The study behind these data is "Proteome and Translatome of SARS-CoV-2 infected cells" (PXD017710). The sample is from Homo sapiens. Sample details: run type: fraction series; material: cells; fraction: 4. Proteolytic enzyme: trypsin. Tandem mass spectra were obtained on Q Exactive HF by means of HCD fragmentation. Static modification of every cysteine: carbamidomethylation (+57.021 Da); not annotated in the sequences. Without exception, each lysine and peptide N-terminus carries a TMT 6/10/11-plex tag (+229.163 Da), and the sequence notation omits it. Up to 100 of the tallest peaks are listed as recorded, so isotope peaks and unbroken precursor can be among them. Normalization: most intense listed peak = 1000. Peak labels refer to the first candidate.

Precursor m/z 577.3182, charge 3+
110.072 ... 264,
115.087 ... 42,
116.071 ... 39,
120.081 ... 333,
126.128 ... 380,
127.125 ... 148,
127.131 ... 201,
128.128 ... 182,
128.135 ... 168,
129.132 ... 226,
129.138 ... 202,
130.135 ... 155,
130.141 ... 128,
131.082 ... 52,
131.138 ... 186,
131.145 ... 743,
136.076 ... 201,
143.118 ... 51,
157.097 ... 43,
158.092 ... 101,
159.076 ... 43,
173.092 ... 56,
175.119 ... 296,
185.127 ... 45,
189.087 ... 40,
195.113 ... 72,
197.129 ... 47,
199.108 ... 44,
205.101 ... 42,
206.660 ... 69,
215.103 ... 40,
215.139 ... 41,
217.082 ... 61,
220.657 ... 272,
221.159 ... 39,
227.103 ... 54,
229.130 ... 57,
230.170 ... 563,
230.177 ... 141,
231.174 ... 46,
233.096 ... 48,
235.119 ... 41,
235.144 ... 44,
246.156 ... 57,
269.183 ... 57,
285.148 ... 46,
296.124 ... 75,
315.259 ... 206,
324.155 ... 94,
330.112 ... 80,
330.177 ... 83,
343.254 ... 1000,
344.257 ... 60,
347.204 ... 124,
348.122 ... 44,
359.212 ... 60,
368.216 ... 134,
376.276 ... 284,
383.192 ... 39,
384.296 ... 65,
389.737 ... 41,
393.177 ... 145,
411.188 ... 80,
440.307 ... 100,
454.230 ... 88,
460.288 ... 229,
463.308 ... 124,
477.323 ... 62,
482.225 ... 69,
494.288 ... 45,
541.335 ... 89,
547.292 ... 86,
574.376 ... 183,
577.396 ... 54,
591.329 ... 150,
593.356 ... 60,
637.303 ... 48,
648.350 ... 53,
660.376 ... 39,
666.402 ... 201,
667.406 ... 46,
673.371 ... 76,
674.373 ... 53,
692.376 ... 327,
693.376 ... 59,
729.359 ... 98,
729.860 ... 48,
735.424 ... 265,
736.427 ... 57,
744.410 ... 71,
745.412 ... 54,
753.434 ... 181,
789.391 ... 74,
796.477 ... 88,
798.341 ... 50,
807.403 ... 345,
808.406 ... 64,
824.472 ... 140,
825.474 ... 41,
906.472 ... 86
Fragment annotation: 126.128 = reporter ion, 127.125 = reporter ion, 127.131 = reporter ion, 128.128 = reporter ion, 128.135 = reporter ion, 129.132 = reporter ion, 129.138 = reporter ion, 130.135 = reporter ion, 130.141 = reporter ion, 131.082 = int SA-CO, 131.138 = reporter ion, 131.145 = reporter ion, 158.092 = y1-NH3+, 159.076 = int SA, 173.092 = int TA, 175.119 = y1+, 189.087 = int ES-CO, 195.113 = int PP, 197.129 = int LT-H2O, 199.108 = int PE-CO, 205.101 = int TM-CO, 215.103 = int VD, 215.139 = int LT, 217.082 = int ES, 227.103 = int PE, 229.130 = y2-NH3+, 230.170 = tag ion, 231.174 = tag ion 13C, 233.096 = int TM, 246.156 = y2+, 315.259 = a1+, 324.155 = int PPE, 330.112 = int DTM-H2O, 330.177 = y3-NH3+, 343.254 = b1+, 344.257 = b1+ 13C, 347.204 = y3+, 348.122 = int DTM, 411.188 = int PPES, 440.307 = b2+, 460.288 = y4+, 482.225 = int PPESA, 591.329 = y5+, 637.303 = y12-NH3++, 666.402 = b4+, 667.406 = b4+ 13C, 692.376 = y6+, 693.376 = y6+ 13C, 735.424 = b5-H2O+, 736.427 = b5-H2O+ 13C, 753.434 = b5+, 789.391 = y7-H2O+, 796.477 = a6+, 807.403 = y7+, 808.406 = y7+ 13C, 824.472 = b6+, 825.474 = b6+ 13C, 906.472 = y8+
Leading candidate: IPPESAVDTMLTAR
Confidence in the match: 0.99
Molecular formula: C72[13C]4H129N18[15N]O24S
Precursor error: +2.6 ppm
Protein: Phosphoprotein associated with glycosphingolipid-enriched microdomains 1 (PAG1, Q9NWQ8)
Protein's organism: Homo sapiens
Neutral mass: 1728.933 Da
Stretches of unproven order: P3-E4